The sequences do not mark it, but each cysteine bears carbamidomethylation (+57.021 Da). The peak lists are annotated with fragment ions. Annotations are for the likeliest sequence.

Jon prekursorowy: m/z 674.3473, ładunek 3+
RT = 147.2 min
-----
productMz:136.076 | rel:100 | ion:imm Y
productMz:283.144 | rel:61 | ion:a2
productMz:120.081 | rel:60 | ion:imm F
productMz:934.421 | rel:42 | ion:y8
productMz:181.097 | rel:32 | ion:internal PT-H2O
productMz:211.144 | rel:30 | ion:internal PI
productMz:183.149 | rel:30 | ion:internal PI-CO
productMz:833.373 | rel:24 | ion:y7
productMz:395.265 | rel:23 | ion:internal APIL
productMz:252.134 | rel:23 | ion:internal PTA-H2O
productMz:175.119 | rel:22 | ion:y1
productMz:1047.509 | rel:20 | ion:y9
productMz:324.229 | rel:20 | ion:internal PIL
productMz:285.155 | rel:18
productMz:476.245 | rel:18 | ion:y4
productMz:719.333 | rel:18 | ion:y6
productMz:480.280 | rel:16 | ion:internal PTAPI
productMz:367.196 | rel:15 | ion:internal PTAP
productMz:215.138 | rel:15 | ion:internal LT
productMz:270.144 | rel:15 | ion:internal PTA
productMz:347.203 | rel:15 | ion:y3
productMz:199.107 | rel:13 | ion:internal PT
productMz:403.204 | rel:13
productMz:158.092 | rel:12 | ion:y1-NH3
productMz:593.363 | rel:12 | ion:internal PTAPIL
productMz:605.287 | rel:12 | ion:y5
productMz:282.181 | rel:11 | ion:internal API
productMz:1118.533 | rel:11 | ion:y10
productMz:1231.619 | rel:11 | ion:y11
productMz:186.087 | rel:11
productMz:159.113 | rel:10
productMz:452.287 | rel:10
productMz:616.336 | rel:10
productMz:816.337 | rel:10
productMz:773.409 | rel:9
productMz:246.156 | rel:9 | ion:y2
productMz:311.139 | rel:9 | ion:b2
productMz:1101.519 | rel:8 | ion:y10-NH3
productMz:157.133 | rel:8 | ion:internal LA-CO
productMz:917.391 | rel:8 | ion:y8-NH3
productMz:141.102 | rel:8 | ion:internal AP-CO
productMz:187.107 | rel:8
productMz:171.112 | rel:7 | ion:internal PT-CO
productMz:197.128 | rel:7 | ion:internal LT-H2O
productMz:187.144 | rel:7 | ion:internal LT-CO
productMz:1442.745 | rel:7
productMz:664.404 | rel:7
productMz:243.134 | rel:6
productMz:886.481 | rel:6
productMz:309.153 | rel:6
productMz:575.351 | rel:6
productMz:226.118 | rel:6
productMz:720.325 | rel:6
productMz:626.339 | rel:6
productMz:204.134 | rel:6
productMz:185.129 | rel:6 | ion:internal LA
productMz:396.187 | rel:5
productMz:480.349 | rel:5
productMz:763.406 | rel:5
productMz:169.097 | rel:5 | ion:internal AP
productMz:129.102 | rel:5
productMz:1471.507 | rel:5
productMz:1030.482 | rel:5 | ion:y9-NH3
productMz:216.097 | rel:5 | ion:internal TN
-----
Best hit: YFPTAPILALTNNEETAR [almost certain]
Mods: none; Chemical formula: C91H141N23O29; Error: -3.2 ppm; Intensity explained: 81%; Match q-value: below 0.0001; Source protein: Pyruvate kinase (pykF, B4EWN5); Position in protein: 390-407; Order taken from the database: Y1-F2, P3-I7

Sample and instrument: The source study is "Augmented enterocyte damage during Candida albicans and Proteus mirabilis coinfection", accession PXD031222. The study covers Candida albicans and Proteus mirabilis HI4320. Experimental condition: strain: HI4320; medium: KBM cell culture medium; treatment: none (unconditioned medium); time: 5 h. Protease for the digest: trypsin. Spectra were acquired on Q Exactive HF.